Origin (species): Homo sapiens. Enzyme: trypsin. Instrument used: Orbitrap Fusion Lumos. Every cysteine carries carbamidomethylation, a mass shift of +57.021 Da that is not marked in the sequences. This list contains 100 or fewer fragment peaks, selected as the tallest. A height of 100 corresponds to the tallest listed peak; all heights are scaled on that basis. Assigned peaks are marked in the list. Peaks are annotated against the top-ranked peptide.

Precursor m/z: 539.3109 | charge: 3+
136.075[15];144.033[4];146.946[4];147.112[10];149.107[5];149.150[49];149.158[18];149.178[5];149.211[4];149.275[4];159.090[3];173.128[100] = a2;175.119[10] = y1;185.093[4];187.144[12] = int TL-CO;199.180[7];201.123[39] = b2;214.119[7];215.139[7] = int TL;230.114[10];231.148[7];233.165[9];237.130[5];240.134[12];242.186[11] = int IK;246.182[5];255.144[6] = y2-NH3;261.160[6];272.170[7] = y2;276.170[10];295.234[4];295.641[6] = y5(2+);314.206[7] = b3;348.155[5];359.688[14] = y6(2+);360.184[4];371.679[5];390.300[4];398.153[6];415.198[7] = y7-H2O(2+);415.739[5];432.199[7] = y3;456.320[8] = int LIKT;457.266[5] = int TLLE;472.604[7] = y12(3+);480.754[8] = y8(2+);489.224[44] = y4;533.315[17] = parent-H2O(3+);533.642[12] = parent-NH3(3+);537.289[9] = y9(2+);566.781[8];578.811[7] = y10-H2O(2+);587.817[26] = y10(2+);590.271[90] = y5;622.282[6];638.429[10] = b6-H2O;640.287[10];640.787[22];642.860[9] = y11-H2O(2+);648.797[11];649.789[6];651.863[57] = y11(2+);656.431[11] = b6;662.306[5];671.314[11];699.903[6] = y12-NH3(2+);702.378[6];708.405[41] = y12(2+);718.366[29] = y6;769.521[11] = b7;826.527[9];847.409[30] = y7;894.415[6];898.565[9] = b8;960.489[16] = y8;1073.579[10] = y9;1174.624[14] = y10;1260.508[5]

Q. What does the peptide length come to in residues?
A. Residues: 14.

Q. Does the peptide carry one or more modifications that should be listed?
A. No, none to report.

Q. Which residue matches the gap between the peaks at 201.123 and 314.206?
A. A gap of 113.083 fits leucine or isoleucine (L/I), residue mass 113.084.

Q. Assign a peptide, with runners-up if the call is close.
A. SLIKTLLEKTGCPR (confidence 99%)